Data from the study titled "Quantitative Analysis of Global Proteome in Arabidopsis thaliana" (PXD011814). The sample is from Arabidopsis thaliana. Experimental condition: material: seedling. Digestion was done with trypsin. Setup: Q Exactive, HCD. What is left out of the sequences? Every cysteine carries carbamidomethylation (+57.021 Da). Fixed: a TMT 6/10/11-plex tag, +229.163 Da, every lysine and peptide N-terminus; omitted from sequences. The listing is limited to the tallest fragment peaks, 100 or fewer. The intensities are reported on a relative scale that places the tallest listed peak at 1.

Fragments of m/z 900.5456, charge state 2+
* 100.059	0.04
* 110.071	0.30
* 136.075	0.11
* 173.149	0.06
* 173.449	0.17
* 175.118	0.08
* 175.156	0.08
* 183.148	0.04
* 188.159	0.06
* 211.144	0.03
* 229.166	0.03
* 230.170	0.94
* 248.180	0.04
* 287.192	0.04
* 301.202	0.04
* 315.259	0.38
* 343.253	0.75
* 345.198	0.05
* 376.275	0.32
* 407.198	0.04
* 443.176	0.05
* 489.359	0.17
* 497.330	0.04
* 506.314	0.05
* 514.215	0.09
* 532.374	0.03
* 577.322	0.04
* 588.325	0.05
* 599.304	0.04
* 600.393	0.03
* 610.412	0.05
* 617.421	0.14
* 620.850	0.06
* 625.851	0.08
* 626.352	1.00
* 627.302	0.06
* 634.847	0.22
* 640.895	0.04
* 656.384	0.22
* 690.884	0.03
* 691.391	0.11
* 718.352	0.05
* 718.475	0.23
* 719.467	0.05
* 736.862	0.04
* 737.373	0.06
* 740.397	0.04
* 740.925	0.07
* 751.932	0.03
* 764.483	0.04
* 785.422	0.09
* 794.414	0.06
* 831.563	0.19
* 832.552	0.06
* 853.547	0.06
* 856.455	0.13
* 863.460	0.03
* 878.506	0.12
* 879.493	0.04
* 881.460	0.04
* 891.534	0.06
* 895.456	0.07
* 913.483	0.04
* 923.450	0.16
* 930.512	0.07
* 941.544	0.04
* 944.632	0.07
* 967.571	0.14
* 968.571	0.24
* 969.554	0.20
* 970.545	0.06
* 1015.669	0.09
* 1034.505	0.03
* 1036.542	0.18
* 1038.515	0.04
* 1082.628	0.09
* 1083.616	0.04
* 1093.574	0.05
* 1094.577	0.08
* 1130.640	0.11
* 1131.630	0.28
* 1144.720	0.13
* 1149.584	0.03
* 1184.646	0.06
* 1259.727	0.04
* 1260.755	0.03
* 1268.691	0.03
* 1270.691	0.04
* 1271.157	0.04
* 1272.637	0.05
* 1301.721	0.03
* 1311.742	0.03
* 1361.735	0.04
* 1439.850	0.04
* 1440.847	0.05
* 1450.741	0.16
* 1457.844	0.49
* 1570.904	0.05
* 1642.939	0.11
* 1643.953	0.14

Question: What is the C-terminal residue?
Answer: That is lysine (K).

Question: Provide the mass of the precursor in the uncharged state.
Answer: Computed: 1799.077 Da. Method: (m/z − 1.00728) × 2.

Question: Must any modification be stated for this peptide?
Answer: No reportable modification.

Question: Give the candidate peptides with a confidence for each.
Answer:
1. LPTDEALLTQLK 99%

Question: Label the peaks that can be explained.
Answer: 230.170 [whole tag]; 315.259 [a1]; 343.253 [b1]; 376.275 [y1]; 443.176 [PTDE internal]; 489.359 [y2]; 514.215 [PTDEA internal]; 600.393 [y3-17]; 617.421 [y3]; 627.302 [PTDEAL internal]; 656.384 [b4]; 718.475 [y4]; 785.422 [b5]; 831.563 [y5]; 856.455 [b6]; 891.534 [precursor-18^2+]; 941.544 [a7]; 944.632 [y6]; 969.554 [b7]; 1015.669 [y7]; 1082.628 [b8]; 1144.720 [y8]; 1259.727 [y9]; 1311.742 [b10]; 1439.850 [y11-18]; 1440.847 [y11-18 M+1]; 1457.844 [y11]

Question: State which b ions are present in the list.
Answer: b1, b4, b5, b6, b7, b8 and b10.